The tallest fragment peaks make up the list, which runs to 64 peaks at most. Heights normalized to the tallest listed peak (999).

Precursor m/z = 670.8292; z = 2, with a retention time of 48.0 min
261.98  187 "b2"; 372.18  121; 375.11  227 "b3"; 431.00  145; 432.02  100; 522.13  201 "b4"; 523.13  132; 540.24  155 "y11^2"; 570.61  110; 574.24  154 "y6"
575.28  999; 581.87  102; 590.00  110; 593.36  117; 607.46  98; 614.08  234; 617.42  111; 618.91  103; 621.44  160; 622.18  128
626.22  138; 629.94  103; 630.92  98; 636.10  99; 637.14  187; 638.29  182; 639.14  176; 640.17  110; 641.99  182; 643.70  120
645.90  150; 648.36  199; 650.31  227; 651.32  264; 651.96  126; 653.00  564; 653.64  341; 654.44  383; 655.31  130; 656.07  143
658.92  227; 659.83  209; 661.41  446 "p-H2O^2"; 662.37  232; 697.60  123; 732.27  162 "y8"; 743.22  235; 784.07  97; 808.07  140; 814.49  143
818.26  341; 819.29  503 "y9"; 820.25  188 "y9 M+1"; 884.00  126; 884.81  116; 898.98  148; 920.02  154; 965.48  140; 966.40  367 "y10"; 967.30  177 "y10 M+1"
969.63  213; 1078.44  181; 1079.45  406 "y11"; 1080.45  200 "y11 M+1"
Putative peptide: NM[Oxidation]LFSGTN[Deamidated]IAAGK
Chance of being right: 0.90
Chemical formula: C57H93N15O20S | Calculated monoisotopic mass: 1339.6442 Da | Error: -0.3 ppm | Share of listed intensity explained: 26% | Cleavages seen: 5 of 12 | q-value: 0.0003 | Measured neutral mass: 1339.644 Da | Residues whose order the peaks leave open: N1-M2, G6-T7, N8-K13

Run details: enzyme=trypsin. Precursor fragmentation: CID. The fragment scans are low resolution (about ±0.5 m/z).